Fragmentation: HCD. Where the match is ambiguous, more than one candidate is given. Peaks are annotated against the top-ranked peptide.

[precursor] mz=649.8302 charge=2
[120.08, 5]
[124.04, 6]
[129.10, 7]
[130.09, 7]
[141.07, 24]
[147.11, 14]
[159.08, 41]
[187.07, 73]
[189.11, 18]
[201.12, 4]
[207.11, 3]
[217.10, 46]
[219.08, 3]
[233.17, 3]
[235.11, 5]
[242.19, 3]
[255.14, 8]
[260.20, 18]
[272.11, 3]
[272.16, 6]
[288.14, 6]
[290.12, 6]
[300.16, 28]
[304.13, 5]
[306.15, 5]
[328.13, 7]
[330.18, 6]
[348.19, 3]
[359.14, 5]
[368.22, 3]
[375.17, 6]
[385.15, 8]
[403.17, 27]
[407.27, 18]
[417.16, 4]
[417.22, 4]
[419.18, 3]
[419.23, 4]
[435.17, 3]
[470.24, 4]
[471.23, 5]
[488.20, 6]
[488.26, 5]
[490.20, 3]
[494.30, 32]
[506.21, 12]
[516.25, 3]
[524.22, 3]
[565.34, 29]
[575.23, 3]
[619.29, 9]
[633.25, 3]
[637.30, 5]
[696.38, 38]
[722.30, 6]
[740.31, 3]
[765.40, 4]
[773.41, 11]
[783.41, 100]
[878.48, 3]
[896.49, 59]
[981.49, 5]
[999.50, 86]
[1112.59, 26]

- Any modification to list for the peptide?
  Yes, modified as follows: carbamidomethylation on C3.

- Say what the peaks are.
  120.08 (Imm-F) | 129.10 (y1-H2O) | 130.09 (y1-NH3) | 141.07 (internal AS-H2O) | 147.11 (y1) | 159.08 (internal AS) | 201.12 (internal LS) | 207.11 (internal SF-CO) | 219.08 (internal SM) | 235.11 (internal SF) | 242.19 (y2-H2O) | 260.20 (y2) | 272.11 (internal SMA-H2O) | 290.12 (internal SMA) | 306.15 (internal ASF) | 330.18 (internal SFL-H2O) | 348.19 (internal SFL) | 375.17 (a3) | 385.15 (b3-H2O) | 403.17 (b3) | 407.27 (y3) | 419.23 (internal ASFL) | 488.26 (a4) | 494.30 (y4) | 516.25 (b4) | 565.34 (y5) | 696.38 (y6) | 765.40 (y7-H2O) | 783.41 (y7) | 878.48 (y8-H2O) | 896.49 (y8)

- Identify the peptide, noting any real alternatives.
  {"ELC(+57.02)LSMASFLK": "high, 99%"}

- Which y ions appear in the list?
  y1, y2, y3, y4, y5, y6, y7 and y8.